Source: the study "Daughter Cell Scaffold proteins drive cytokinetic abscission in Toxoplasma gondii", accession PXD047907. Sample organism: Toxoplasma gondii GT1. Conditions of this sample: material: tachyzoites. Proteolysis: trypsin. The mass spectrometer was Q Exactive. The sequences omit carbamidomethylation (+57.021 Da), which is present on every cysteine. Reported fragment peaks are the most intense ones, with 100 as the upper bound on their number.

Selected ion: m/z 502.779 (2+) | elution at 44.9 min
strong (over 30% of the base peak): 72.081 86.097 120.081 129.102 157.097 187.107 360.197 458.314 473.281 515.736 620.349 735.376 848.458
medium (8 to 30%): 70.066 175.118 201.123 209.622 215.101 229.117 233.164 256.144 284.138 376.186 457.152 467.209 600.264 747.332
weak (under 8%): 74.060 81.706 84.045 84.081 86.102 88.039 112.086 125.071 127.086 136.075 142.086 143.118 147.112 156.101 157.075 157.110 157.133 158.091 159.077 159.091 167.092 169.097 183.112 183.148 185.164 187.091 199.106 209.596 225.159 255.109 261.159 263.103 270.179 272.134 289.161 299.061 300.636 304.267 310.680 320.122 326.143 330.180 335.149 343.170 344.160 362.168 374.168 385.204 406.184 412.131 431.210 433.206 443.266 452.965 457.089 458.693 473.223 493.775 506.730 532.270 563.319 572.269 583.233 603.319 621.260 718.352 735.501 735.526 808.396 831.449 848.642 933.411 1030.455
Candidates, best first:
- GVLDFLANR 99%
PTMs: none | Monoisotopic mass: 1003.5451 Da | Matched intensity: 61% | Backbone bonds with an ion: 7 of 8 | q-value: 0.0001 | From protein: Peptidase M16 inactive domain-containing protein (TGGT1_214490, S7W5N7) | Residues: 138-146 | Species: Toxoplasma gondii | Residues whose order the peaks leave open: G1-V2
Fragment assignments: immonium V at 72.081; immonium L/I at 86.097; immonium D at 88.039; immonium R-NH3 at 112.086; immonium F at 120.081; a2 at 129.102; b2 at 157.097; y1-NH3 at 158.091; y1 at 175.118; int LD-CO at 201.123; int LD at 229.117; int FL-CO at 233.164; int FL at 261.159; int DF at 263.103; b3 at 270.179; y2-NH3 at 272.134; y2 at 289.161; y5^2 at 310.680; y3-NH3 at 343.170; y3 at 360.197; int LDF at 376.186; b4 at 385.204; y4 at 473.281; prec-H2O^2 at 493.775; b5 at 532.270; y5-NH3 at 603.319; y5 at 620.349; y6-NH3 at 718.352; y6 at 735.376; y7 at 848.458